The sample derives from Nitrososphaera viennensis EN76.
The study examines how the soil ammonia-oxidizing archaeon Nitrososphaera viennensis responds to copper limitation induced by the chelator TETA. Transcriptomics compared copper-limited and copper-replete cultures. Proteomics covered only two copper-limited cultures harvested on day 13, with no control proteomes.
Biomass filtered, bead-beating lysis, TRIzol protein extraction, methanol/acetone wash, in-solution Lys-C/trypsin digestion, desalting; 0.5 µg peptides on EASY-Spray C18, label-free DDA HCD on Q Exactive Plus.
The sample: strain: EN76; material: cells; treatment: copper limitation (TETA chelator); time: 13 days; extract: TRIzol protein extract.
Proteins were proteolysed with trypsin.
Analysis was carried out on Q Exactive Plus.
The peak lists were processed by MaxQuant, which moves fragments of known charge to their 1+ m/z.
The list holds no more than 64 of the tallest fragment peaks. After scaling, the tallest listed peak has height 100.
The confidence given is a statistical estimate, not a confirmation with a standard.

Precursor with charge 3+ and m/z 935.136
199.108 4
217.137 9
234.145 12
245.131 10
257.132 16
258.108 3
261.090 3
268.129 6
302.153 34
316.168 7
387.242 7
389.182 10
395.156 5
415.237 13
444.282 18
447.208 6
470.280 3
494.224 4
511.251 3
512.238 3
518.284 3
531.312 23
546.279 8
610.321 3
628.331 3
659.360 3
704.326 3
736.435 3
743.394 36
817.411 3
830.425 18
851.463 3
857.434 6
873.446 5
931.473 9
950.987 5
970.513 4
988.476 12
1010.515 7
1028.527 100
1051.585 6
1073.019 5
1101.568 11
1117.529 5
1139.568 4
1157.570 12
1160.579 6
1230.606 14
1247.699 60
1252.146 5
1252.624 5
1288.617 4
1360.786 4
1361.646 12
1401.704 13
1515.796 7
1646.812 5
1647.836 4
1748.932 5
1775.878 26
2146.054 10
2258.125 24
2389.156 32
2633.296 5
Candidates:
1) VAMLMLEDTRIELMEPTSPDSPISK - 99%
Monoisotopic mass: 2802.3853 Da
Intensity explained: 66%
Cleavages seen: 17 of 24
Source protein: Methylmalonyl-CoA epimerase (NVIE_028610, A0A060HPR9)
Residues: 41-65
Neutral mass: 2802.386 Da
Order taken from the database: V1-A2, E7-D8, T9-R10, I11-E12, P19-D20, P22-I23, S24-K25
Peak annotations:
199.108 4 PT internal
217.137 9 ML-CO internal
234.145 12 y2
245.131 10 ML internal
257.132 16 ?
258.108 3 ?
261.090 3 ME internal
268.129 6 ?
302.153 34 b3
316.168 7 AML internal
387.242 7 a4
389.182 10 ?
395.156 5 ?
415.237 13 b4
444.282 18 y4
447.208 6 AMLM internal
470.280 3 ?
494.224 4 ?
511.251 3 ?
512.238 3 ?
518.284 3 a5
531.312 23 y5
546.279 8 b5
610.321 3 ?
628.331 3 y6-H2O
659.360 3 b6
704.326 3 ?
736.435 3 ?
743.394 36 y7
817.411 3 ?
830.425 18 y8
851.463 3 ?
857.434 6 ?
873.446 5 ?
931.473 9 y9
950.987 5 y17^2+
970.513 4 ?
988.476 12 ?
1010.515 7 y10-H2O
1028.527 100 y10
1051.585 6 ?
1073.019 5 y19^2+
1101.568 11 ?
1117.529 5 ?
1139.568 4 y11-H2O
1157.570 12 y11
1160.579 6 b10
1230.606 14 ?
1247.699 60 ?
1252.146 5 ?
1252.624 5 ?
1288.617 4 y12
1360.786 4 ?
1361.646 12 ?
1401.704 13 y13
1515.796 7 b13
1646.812 5 ?
1647.836 4 ?
1748.932 5 ?
1775.878 26 b15
2146.054 10 ?
2258.125 24 y20
2389.156 32 y21
2633.296 5 y23